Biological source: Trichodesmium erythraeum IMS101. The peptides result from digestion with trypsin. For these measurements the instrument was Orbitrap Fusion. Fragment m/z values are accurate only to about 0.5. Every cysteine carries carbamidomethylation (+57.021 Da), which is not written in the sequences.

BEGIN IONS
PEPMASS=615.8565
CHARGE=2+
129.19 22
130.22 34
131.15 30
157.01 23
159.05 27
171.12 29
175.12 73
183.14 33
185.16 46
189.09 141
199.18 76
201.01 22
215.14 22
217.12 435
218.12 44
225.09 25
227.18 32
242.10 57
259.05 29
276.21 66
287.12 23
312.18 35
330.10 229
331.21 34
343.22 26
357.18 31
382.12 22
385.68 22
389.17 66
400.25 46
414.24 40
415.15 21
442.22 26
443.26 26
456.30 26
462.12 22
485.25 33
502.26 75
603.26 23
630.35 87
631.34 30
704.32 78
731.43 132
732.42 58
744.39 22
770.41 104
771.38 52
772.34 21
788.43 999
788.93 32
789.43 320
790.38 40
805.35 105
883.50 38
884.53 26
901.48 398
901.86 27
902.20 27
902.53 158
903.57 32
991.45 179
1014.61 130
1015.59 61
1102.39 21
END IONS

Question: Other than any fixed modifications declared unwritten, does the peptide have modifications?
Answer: Nope.

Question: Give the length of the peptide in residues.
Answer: Length: 11 residues.

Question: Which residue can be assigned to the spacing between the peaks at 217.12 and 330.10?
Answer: Gap of 112.98 observed, consistent with residue mass 113.08 for leucine or isoleucine (L/I).

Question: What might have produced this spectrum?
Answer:
- SELLGTQIITR - 99%

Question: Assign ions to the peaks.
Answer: 175.12 y1 | 189.09 a2 | 199.18 b2-H2O | 217.12 b2 | 259.05 y2-NH3 | 276.21 y2 | 312.18 b3-H2O | 330.10 b3 | 389.17 y3 | 443.26 b4 | 485.25 y4-NH3 | 502.26 y4 | 630.35 y5 | 631.34 y5 iso1 | 731.43 y6 | 732.42 y6 iso1 | 770.41 y7-H2O | 788.43 y7 | 883.50 y8-H2O | 901.48 y8 | 1014.61 y9 | 1015.59 y9 iso1

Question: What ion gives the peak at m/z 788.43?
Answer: The peak at m/z 788.43 is the ion y7, which here means the last 7 residues (GTQIITR), charge 1+.

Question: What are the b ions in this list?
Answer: b2, b3 and b4.